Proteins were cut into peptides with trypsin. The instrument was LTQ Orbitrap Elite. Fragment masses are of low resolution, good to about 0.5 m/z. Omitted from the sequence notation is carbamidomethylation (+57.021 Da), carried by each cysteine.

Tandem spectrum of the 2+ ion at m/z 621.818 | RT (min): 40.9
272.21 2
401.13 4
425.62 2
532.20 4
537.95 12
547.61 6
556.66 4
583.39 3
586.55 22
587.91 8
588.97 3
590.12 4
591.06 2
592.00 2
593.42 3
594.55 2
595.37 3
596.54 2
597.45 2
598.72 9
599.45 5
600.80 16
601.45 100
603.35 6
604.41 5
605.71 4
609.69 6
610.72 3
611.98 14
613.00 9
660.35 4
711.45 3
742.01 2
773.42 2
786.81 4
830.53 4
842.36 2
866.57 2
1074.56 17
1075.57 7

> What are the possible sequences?
APPFGLQMPER
Confidence in the match: 0.99
Not ruled out: -

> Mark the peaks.
401.13 y3+, 532.20 y4+, 660.35 y5+, 773.42 y6+, 830.53 y7+, 1074.56 y9+, 537.95 y9++, 586.55 y10++, 583.39 b6+, 711.45 b7+, 842.36 b8+, 1075.57 y9+ 13C

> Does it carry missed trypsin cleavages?
It has none.

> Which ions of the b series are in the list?
b6, b7 and b8.

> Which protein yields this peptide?
Archaic translocase of outer membrane 11 kDa subunit (Tb10.26.1020, Q389N6), residues 78 to 88.